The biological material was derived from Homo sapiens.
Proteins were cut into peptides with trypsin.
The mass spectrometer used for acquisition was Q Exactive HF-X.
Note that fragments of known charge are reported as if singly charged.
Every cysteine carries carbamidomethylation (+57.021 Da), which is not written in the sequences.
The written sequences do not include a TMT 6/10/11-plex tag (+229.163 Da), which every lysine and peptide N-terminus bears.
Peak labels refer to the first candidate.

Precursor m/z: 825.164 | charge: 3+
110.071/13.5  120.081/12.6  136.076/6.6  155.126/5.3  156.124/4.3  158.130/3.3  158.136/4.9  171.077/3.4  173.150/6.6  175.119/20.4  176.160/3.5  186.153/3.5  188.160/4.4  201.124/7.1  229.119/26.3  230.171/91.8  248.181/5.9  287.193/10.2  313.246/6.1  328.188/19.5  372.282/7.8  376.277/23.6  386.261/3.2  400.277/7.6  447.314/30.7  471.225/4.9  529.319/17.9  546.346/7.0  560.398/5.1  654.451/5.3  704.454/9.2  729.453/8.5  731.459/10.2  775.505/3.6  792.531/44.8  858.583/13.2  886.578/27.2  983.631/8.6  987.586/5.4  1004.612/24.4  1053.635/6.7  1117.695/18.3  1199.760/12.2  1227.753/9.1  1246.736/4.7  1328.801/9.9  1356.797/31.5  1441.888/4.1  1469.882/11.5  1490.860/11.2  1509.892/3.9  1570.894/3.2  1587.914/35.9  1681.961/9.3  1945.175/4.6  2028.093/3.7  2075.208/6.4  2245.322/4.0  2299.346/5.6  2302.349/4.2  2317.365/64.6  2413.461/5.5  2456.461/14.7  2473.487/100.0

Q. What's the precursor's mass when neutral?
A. That works out to 2472.470 Da: (m/z − 1.00728) × 3.

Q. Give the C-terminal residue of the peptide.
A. That is arginine (R).

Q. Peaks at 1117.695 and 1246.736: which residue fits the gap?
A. gap=129.041; residue=glutamate (E); residue mass=129.043

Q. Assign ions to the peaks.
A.
175.119  y(1) +R
792.531  y(4) +FIK
1004.612  y(6) +PD
1117.695  y(7) +L
1246.736  y(8) +E
1490.860  y(10) +PF
1587.914  y(11) +P
1945.175  y(12) +K
287.193  b(1) +G
400.277  b(2) +I
529.319  b(3) +E
886.578  b(4) +K
983.631  b(5) +P
1227.753  b(7) +PF
1356.797  b(8) +E
1469.882  b(9) +L
1681.961  b(11) +PD
775.505  y(4)-NH3
987.586  y(6)-NH3
1570.894  y(11)-NH3
372.282  a(2)
858.583  a(4)
1199.760  a(7)
1328.801  a(8)
1441.888  a(9)
2473.487  precursor
471.225  PPFE internal
120.081  imm F
230.171  intact tag

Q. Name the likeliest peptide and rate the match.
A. GIEKPPFELPDFIKR - confident, 99%

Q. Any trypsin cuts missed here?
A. 1: after K14.